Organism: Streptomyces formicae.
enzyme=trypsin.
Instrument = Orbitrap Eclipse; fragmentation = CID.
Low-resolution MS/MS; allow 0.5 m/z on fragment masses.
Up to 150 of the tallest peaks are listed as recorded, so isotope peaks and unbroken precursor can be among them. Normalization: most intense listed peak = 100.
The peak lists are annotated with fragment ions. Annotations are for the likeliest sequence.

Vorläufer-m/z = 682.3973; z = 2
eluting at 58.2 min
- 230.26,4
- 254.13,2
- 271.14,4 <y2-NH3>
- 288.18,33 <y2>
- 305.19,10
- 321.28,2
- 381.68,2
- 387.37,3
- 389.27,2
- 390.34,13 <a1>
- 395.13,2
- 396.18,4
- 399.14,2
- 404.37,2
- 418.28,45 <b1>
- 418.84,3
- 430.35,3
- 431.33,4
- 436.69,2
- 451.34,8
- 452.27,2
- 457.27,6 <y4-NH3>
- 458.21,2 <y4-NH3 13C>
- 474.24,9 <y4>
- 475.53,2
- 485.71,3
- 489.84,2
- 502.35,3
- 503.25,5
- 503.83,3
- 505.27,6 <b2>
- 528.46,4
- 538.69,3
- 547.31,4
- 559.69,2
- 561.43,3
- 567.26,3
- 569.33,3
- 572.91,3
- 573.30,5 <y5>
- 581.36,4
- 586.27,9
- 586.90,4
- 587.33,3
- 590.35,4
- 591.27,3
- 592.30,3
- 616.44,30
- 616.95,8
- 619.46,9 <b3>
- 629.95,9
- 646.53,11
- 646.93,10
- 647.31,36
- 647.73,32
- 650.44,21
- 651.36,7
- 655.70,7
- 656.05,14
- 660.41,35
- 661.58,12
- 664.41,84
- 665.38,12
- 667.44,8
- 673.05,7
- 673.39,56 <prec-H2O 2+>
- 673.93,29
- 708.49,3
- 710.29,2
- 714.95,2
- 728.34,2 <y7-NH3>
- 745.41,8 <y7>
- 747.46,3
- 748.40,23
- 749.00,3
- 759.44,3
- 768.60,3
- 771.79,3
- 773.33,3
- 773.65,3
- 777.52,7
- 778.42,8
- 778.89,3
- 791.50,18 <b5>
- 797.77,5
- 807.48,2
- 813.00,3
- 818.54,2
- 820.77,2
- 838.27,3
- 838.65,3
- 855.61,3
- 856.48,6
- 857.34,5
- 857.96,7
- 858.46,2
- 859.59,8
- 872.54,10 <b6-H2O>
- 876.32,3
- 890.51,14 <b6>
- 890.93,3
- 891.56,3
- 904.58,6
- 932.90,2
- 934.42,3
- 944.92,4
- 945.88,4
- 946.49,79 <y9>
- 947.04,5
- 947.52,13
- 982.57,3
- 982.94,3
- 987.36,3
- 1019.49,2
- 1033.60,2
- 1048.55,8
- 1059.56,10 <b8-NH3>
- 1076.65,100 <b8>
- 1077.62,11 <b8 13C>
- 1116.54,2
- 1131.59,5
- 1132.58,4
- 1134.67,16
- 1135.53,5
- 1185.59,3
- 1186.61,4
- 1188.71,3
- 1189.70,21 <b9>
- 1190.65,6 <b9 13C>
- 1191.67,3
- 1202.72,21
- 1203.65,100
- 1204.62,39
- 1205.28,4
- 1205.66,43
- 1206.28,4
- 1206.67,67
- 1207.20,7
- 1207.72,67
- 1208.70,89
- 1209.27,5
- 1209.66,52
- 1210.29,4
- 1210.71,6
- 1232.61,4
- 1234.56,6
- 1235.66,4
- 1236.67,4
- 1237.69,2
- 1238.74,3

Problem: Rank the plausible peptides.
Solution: (tmtpro)-ISNATVGEIR, probability 0.99

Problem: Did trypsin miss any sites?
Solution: None.